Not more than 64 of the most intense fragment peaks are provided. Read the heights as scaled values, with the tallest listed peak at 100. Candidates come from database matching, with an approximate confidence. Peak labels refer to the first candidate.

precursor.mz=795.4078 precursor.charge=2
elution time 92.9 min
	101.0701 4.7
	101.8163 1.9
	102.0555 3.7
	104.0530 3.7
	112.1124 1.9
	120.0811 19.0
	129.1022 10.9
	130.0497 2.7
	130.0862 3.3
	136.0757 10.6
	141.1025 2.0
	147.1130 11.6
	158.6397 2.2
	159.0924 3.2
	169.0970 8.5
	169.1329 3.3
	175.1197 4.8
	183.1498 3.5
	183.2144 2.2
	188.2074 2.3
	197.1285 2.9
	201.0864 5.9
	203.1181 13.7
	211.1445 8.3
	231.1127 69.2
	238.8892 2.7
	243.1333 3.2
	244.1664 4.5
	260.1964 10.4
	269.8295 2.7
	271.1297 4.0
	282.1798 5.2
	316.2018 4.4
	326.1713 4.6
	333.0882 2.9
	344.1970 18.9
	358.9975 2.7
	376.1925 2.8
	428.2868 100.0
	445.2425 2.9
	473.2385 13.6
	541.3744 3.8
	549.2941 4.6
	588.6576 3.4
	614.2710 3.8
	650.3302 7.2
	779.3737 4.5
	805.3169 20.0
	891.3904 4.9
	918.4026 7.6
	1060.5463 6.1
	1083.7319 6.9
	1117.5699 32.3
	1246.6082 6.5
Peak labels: 147.1130: y(1)+ +K; 260.1964: y(2)+ +I; 428.2868: y(4)+ +PA; 541.3744: y(5)+ +I; 1060.5463: y(9)+; 1117.5699: y(10)+ +G; 1246.6082: y(11)+ +E; 231.1127: b(2)+ +(+26.02)-FG; 344.1970: b(3)+ +L; 473.2385: b(4)+ +E; 805.3169: b(7)+ +GC(+57.02)D; 918.4026: b(8)+ +I; 129.1022: y(1)-H2O+; 130.0862: y(1)-NH3+; 203.1181: a(2)+; 316.2018: a(3)+; 445.2425: a(4)+; 141.1025: internal PA-CO; 169.0970: internal PA; 183.1498: internal IP-CO; 211.1445: internal IP; 243.1333: internal LE; 282.1798: internal IPA; 333.0882: internal GC(+57.02)D; 102.0555: Imm-E; 104.0530: Imm-M; 120.0811: Imm-F
Proposed peptides:
1. (+26.02)-FGLEGC(+57.02)DIMIPAIK - very likely
PTMs: an acetaldehyde adduct on the N-terminus and carbamidomethylation on C6 | Error: +1.1 ppm | Share of listed intensity explained: 79% | Species: Drosophila melanogaster

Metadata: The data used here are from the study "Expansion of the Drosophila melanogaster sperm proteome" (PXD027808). Sample species: Drosophila melanogaster. The sample: strain: w1118; material: sperm from seminal vesicles; time: 7 days old; medium: cornmeal medium. Digestion: trypsin. What were the spectra measured on? Q Exactive.